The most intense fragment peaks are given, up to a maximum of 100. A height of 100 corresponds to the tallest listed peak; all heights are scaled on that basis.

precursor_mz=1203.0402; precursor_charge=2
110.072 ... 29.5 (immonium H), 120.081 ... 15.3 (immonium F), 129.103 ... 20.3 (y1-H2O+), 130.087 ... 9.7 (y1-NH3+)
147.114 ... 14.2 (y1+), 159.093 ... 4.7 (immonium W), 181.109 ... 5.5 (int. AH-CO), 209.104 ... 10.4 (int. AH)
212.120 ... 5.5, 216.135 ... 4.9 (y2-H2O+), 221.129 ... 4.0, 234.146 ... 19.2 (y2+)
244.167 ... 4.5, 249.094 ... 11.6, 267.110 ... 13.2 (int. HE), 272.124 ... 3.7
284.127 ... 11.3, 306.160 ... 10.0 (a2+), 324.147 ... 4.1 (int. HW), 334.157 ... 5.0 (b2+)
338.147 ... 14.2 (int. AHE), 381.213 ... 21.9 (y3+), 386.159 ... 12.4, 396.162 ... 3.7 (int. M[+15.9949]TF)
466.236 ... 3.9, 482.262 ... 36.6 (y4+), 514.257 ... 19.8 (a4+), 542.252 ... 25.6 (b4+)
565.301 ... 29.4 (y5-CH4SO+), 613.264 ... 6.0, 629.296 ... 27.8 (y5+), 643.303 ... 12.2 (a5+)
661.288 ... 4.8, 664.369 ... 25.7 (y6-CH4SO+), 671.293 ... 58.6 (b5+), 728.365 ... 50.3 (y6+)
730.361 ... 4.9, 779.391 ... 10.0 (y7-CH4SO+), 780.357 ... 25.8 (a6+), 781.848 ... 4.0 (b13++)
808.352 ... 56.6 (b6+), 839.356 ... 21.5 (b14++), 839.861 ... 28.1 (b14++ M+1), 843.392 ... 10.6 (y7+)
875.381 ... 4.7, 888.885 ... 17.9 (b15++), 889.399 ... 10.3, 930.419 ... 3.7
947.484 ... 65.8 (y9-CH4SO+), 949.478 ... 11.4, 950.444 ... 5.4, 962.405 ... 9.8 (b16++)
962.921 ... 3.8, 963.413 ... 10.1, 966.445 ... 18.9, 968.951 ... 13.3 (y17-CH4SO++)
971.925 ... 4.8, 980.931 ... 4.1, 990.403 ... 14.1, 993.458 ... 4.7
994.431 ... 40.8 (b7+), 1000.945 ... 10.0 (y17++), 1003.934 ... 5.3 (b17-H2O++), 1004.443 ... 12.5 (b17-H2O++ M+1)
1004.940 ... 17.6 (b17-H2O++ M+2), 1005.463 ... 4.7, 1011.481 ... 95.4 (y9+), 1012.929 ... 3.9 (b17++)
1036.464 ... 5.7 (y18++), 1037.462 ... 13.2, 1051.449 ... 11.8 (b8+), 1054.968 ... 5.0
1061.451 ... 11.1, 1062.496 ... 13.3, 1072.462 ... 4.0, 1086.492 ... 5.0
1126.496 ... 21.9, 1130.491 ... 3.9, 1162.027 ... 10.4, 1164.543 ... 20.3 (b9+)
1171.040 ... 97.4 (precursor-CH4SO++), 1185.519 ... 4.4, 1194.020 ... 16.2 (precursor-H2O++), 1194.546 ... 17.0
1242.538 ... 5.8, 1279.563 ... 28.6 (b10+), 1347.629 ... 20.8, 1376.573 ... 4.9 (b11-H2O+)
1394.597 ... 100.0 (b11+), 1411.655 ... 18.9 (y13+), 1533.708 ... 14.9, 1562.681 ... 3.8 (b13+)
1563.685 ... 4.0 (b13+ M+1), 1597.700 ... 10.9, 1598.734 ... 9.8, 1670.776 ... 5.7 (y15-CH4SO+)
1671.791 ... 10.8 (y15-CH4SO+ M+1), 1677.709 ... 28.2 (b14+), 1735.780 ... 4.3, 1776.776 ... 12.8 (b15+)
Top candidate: FWAHEHWGLDDPADVM[+15.9949]TFSK (prob. 99%)
Mods: oxidation on M16; Elemental formula: C111H149N27O32S; Theoretical neutral mass: 2404.0583 Da; Precursor mass error: +3.2 ppm; Intensity explained: 79%; Bonds covered: 17 of 19; From protein: 4-aminobutyrate aminotransferase, mitochondrial (ABAT, P80404); Residues: 338-357; Precursor neutral mass: 2404.066 Da; Order not shown by the fragments: F1-W2, P12-A13

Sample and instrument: The biological source of the sample is Homo sapiens. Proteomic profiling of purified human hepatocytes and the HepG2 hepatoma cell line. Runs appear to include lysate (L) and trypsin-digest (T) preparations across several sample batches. Sample details: method: Q Exactive, LC-MS/MS. Digest: trypsin. How were the ions fragmented? By HCD.